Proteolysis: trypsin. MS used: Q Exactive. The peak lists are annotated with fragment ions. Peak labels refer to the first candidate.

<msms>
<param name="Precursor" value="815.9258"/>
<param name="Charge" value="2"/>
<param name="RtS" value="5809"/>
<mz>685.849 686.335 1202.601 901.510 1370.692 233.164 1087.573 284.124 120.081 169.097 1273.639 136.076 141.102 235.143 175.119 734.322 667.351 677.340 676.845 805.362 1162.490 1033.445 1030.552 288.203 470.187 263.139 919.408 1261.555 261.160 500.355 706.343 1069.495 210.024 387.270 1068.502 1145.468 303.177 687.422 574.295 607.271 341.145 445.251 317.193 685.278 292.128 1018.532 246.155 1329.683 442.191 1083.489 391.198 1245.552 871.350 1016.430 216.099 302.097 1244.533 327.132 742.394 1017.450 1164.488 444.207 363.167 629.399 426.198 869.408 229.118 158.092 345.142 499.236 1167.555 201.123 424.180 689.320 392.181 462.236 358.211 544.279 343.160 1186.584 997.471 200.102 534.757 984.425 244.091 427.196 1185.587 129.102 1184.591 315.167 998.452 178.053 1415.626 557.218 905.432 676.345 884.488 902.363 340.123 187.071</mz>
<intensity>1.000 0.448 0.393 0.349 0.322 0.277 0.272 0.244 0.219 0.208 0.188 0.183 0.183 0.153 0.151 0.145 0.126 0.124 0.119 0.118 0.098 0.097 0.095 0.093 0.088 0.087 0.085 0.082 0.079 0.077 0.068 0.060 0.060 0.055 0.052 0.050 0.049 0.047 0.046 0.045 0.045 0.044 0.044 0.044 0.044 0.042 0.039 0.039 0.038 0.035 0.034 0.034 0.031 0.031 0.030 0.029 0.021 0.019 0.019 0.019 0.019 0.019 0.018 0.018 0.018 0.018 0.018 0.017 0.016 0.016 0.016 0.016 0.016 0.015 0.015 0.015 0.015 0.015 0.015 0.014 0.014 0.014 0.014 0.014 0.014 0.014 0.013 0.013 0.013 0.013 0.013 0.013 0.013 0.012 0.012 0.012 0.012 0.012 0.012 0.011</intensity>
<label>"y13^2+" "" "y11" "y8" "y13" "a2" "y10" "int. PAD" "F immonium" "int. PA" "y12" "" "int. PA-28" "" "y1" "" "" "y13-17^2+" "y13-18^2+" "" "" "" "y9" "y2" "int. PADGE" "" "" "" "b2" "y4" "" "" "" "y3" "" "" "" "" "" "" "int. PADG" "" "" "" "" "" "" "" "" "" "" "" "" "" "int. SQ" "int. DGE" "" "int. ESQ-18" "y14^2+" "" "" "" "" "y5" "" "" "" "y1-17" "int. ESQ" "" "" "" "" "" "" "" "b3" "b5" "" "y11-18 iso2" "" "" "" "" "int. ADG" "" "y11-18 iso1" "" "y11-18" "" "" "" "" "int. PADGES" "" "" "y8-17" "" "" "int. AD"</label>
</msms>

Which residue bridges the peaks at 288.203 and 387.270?
The residue mass of valine (V) is 99.068, which matches the gap of 99.067.

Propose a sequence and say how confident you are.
{"FLPADGESQGELVLR": "very high"}

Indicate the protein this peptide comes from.
Probable medium-chain acyl-CoA ligase (PA3924, Q9HX89), residues 383 to 397.